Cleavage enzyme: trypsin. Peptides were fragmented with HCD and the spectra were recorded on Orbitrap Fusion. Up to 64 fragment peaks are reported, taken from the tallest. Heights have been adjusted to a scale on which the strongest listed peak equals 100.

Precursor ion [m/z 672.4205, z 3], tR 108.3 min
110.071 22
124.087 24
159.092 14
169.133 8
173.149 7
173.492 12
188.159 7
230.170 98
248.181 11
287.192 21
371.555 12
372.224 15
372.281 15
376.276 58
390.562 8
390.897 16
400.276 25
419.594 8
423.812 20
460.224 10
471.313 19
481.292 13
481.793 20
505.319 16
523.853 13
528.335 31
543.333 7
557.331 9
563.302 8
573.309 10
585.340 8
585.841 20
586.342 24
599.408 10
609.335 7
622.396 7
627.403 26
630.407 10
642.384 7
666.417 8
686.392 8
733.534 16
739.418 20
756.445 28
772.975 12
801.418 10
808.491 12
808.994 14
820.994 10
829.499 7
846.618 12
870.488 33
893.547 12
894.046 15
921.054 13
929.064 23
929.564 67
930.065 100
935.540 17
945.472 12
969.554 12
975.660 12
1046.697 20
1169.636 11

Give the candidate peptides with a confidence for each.
(tmt)-GLAGVENVAELK(tmt)K(tmt), probability 0.99

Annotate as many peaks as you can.
230.170: cleaved tag, 287.192: b1, 372.281: a2, 376.276: y1, 400.276: b2, 423.812: y3++, 471.313: b3, 523.853: y5++, 528.335: b4, 599.408: a5, 627.403: b5, 630.407: y7++, 666.417: parent-H2O+++, 733.534: y2, 756.445: b6, 772.975: y10++, 808.491: y11++, 808.994: y11++ 13C, 846.618: y3, 870.488: b7, 969.554: b8, 975.660: y4, 1046.697: y5, 1169.636: b10

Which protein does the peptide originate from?
Alpha-1,4 glucan phosphorylase (A0A8D2C2H4), residues 545 to 557; the same sequence is also encoded elsewhere (other genes: 10).

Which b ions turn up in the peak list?
b1, b2, b3, b4, b5, b6, b7, b8 and b10.

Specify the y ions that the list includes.
y1, y2, y3, y4, y5, y7, y10 and y11.

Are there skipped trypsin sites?
1, located after K12.